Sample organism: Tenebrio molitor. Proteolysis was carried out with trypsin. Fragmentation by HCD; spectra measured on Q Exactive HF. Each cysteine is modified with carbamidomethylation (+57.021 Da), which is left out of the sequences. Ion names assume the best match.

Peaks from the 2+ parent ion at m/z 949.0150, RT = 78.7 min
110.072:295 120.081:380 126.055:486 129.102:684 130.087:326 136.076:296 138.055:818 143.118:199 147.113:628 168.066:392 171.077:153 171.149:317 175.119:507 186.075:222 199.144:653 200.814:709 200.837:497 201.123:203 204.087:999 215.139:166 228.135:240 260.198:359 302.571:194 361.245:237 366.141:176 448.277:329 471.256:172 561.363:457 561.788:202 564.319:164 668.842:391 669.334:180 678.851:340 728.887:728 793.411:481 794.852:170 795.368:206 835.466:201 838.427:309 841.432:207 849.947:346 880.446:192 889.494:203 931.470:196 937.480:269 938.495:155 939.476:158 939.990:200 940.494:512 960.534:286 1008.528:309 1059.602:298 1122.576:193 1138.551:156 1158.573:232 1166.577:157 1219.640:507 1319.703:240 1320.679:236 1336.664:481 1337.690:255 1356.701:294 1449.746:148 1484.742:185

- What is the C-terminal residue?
  Lysine, symbol K.

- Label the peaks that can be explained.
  {"y1": 147.113, "y2": 260.198, "y3": 361.245, "y4": 448.277, "y5": 561.363, "y8": 889.494, "y9": 960.534, "y10": 1059.602, "y11": 1219.640, "y12": 1356.701, "y12²⁺": 678.851, "y14": 1484.742, "y15²⁺": 793.411, "y16²⁺": 849.947, "b2": 199.144, "b8": 838.427, "b9": 937.480, "b10": 1008.528, "b11": 1122.576, "b11²⁺": 561.788, "b13": 1336.664, "b13²⁺": 668.842, "b14": 1449.746, "y1-H2O": 129.102, "y1-NH3": 130.087, "y16-NH3²⁺": 841.432, "a2": 171.149, "parent-NH3²⁺": 940.494, "IS internal": 201.123, "LT internal": 215.139, "imm(H)": 110.072}

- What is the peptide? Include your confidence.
  VVLTGAHCVANVDISTIK (0.99)

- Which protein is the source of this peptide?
  Phenoloxidase-activating factor 2 (GEV33_014637, A0A8J6GXX1), residues 225 to 242 (not unique: other genes encoding it, 2).

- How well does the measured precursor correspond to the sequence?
  The theoretical m/z is 949.0142, which gives an error of +0.8 ppm.